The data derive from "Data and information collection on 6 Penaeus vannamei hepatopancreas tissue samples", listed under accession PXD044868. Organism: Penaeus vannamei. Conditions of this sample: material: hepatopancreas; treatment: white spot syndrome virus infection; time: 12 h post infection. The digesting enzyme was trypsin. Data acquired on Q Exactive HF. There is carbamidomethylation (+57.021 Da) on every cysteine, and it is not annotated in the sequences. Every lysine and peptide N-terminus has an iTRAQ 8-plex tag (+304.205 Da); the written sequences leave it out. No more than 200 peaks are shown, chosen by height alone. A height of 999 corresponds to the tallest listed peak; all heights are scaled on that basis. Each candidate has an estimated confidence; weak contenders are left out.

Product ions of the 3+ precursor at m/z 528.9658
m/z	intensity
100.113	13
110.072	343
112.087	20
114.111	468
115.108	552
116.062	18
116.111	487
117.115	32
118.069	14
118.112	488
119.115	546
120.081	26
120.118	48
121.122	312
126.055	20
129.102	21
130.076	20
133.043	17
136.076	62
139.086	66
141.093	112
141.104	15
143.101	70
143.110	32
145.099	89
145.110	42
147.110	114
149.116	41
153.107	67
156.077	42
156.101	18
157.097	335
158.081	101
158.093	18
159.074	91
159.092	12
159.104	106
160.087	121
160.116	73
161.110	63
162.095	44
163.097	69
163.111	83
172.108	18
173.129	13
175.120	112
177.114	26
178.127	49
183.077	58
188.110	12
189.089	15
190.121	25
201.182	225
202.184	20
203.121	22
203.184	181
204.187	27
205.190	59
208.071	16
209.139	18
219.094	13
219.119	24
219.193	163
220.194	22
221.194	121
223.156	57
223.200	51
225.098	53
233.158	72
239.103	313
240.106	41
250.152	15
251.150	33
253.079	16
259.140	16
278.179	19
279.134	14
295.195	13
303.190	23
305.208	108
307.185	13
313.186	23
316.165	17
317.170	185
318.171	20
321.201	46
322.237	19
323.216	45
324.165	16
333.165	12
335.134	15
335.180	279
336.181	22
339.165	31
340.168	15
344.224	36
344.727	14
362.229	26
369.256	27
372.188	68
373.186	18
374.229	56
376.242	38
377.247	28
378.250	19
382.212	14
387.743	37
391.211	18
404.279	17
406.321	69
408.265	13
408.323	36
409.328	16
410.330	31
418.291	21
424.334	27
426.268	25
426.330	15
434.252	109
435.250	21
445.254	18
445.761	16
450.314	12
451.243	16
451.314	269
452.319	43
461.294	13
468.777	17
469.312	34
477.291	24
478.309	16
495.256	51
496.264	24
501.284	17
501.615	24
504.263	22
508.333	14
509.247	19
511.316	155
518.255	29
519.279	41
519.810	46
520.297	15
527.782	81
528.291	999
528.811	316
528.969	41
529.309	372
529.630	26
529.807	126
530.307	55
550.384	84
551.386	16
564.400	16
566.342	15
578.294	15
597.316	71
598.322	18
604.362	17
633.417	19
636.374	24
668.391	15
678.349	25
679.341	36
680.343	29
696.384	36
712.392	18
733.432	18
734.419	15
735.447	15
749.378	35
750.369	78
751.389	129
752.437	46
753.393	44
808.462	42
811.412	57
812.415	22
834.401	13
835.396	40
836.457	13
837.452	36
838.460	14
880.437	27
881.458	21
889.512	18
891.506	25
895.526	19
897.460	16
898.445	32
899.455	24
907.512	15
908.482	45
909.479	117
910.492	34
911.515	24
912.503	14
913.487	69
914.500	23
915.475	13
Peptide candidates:
#1 EYVN[Deamidated]SHVK (0.90)
Molecular formula: C57[13C]14H113N17[15N]2O21
Calculated mass: 1583.8769 Da
Precursor mass error: -0.8 ppm
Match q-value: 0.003
Source protein: Uncharacterized protein (C7M84_018231, A0A423SHX4)
Protein positions: 349-356
Protein's organism: Penaeus vannamei
Neutral mass: 1583.876 Da
Identified fragments:
110.07  imm H
114.11  reporter ion
115.11  reporter ion
116.11  reporter ion
117.12  reporter ion
118.11  reporter ion
119.12  reporter ion
120.12  reporter ion
121.12  reporter ion
136.08  imm Y
344.22  y3^2
344.73  y3^2 M+1
387.74  y4^2
434.25  b1
445.25  y5^2
451.31  y1
452.32  y1 M+1
509.25  b6-H2O^2
518.26  b6^2
550.38  y2
551.39  y2 M+1
597.32  b2
598.32  b2 M+1
668.39  a3
696.38  b3
811.41  b4
812.42  b4 M+1
880.44  b5-H2O
889.51  y5
898.45  b5
899.46  b5 M+1